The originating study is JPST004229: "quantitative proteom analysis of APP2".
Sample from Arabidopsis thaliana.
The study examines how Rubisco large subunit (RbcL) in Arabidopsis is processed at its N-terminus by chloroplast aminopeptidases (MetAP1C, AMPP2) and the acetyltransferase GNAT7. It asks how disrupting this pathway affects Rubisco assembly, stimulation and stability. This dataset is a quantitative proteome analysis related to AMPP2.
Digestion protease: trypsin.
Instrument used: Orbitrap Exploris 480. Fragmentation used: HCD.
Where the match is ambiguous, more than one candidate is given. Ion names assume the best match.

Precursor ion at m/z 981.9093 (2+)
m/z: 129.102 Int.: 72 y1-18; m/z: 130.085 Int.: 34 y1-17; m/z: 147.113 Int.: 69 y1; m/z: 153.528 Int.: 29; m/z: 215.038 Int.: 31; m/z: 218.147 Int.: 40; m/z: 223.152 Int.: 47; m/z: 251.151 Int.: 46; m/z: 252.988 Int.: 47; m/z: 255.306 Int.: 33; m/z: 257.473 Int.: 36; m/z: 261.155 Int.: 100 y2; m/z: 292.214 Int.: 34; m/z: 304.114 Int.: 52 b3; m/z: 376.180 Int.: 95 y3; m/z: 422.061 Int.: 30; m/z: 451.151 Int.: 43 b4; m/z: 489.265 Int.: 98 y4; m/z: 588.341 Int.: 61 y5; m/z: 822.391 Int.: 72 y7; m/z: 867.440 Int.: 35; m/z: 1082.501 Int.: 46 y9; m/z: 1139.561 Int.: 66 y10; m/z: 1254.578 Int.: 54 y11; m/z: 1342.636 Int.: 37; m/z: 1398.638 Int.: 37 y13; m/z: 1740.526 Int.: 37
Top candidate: TSDM(+15.99)NGSDGPYSM(+15.99)VLDNK
Match probability: 0.99
PTMs: oxidation on M4 and oxidation on M13
Calculated mass: 1961.7983 Da
Mass error: +2.9 ppm
Matched intensity: 65%
Measured neutral mass: 1961.804 Da